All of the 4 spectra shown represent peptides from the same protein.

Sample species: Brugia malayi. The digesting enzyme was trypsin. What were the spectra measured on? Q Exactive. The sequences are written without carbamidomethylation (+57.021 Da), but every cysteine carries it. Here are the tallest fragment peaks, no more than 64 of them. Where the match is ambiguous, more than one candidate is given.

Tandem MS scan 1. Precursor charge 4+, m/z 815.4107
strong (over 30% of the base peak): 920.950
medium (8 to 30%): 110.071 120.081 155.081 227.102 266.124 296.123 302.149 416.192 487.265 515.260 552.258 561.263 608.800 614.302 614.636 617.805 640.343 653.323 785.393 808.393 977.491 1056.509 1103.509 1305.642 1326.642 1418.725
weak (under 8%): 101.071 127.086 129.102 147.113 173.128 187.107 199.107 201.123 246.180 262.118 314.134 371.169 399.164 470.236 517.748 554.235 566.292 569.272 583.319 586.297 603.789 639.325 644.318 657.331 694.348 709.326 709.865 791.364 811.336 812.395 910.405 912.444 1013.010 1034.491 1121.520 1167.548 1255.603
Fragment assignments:
147.113  y1 +K
246.180  y2 +V
640.343  y5 +HQE
812.395  y7 +GD
1056.509  y9 +PF
1255.603  y11 +AQ
1326.642  y12 +A
920.950  y17^2
614.302  y17^3
977.491  y18^2 +I
1013.010  y19^2 +A
785.393  y22^3 +ESI
187.107  b2 +VS
566.292  b5 +LEH
694.348  b6 +Q
808.393  b7 +N
1034.491  b9 +PE
517.748  b9^2
1121.520  b10 +S
561.263  b10^2
617.805  b11^2 +I
1305.642  b12 +A
653.323  b12^2
1418.725  b13 +I
709.865  b13^2
129.102  y1-H2O
1167.548  y10-NH3
912.444  y17-NH3^2
791.364  b7-NH3
1103.509  b10-H2O
552.258  b10-H2O^2
608.800  b11-H2O^2
644.318  b12-H2O^2
127.086  internal-PG-CO
155.081  internal-PG
173.128  internal-SL-CO
199.107  internal-PE-CO
201.123  internal-SL
227.102  internal-PE
262.118  internal-FN
266.124  internal-HQ
296.123  internal-PES-H2O
302.149  internal-PGF
314.134  internal-PES
416.192  internal-PGFN
515.260  internal-PGFNV
554.235  internal-PFGDH
586.297  internal-PGFNVA
101.071  immonium Q
110.071  immonium H
120.081  immonium F
614.636  y17^3+i
Leading candidate: VSLEHQNPESIAIPGFNVAAQPFGDHQEVK, confident

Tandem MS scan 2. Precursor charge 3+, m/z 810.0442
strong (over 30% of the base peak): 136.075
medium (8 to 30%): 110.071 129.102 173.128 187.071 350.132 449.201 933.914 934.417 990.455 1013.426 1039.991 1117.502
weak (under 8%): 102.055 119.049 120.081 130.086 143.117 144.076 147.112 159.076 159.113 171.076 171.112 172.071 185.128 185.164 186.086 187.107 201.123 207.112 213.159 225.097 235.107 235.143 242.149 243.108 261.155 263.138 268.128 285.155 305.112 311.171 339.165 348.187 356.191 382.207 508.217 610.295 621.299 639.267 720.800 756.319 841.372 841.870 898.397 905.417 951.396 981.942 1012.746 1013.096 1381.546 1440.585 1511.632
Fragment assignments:
147.112  y1 +K
261.155  y2 +N
348.187  y3 +S
508.217  y4 +C
621.299  y5 +I
905.417  y7 +HF
1117.502  y9 +PD
639.267  y10^2 +C
1440.585  y11 +Y
720.800  y11^2
1511.632  y12 +A
756.319  y12^2
841.372  y14^2 +GL
898.397  y15^2 +N
933.914  y16^2 +A
990.455  y17^2 +L
1039.991  y18^2 +V
187.071  b2 +DA
350.132  b3 +Y
449.201  b4 +V
129.102  y1-H2O
130.086  y1-NH3
981.942  y17-NH3^2
159.076  a2
143.117  internal-GL-CO
144.076  internal-NG-CO
171.112  internal-GL
172.071  internal-NG
185.128  internal-LA
185.164  internal-VL-CO
186.086  internal-AN
207.112  internal-AY-CO
213.159  internal-VL
235.107  internal-AY
235.143  internal-YV-CO
242.149  internal-GLA
243.108  internal-ANG
263.138  internal-YV
285.155  internal-NGL
356.191  internal-LANG
610.295  internal-PDHFI
110.071  immonium H
120.081  immonium F
136.075  immonium Y
841.870  y14^2+i
934.417  y16^2+i
Leading candidate: DAYVLANGLAYCPDHFICSNK, confident

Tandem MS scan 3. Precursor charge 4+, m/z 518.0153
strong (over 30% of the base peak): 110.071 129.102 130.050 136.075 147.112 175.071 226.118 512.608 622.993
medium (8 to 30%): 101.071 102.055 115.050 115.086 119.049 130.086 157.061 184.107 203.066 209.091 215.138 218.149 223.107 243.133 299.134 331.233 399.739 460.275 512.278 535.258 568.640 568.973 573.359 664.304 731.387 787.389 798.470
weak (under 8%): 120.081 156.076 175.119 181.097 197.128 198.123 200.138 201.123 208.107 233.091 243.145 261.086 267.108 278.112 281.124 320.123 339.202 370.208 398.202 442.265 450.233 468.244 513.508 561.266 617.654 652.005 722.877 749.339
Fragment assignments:
147.112  y1 +K
218.149  y2 +A
331.233  y3 +L
460.275  y4 +E
573.359  y5 +I
798.470  y7 +PQ
399.739  y7^2
731.387  y13^2
568.640  y15^3 +NK
622.993  y16^3 +Y
652.005  y17^3 +S
203.066  b2 +DS
129.102  y1-H2O
130.086  y1-NH3
200.138  y2-H2O
201.123  y2-NH3
442.265  y4-H2O
722.877  y13-NH3^2
175.071  a2
513.508  p-H2O^4
198.123  internal-PQ-CO
215.138  internal-IE-CO
226.118  internal-PQ
243.133  internal-IE
243.145  internal-NK
267.108  internal-HE
278.112  internal-YN
281.124  internal-PSN-H2O
299.134  internal-PSN
339.202  internal-PQI
398.202  internal-PSNV
468.244  internal-EPQI
535.258  internal-PSNVH
664.304  internal-PSNVHE
101.071  immonium Q
102.055  immonium E
110.071  immonium H
136.075  immonium Y
568.973  y15^3+i
Leading candidate: DSYNKPSNVHEPQIELAK, confident

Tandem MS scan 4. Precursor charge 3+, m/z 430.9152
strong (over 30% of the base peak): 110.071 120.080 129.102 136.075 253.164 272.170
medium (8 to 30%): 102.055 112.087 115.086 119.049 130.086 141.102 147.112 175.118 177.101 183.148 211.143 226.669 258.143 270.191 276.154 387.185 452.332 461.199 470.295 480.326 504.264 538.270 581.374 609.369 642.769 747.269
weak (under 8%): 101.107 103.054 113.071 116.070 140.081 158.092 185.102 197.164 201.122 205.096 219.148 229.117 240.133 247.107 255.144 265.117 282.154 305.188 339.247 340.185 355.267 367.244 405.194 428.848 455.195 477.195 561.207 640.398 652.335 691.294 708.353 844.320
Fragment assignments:
147.112  y1 +K
276.154  y2 +E
405.194  y3 +E
504.264  y4 +V
708.353  y6 +GF
355.267  b3 +KLL
470.295  b4 +D
640.398  b6 +IG
129.102  y1-H2O
130.086  y1-NH3
258.143  y2-H2O
387.185  y3-H2O
101.107  a1
102.055  immonium E
120.080  immonium F
Leading candidate: KLLDIGFVEEK, confident

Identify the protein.
BMA-ALP-1 (Bma-alp-1, A0A4E9EU71).

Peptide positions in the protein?
VSLEHQNPESIAIPGFNVAAQPFGDHQEVK (128-157), DSYNKPSNVHEPQIELAK (393-410), DAYVLANGLAYCPDHFICSNK (434-454), KLLDIGFVEEK (459-469).

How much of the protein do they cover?
80 of 615 residues covered (13%).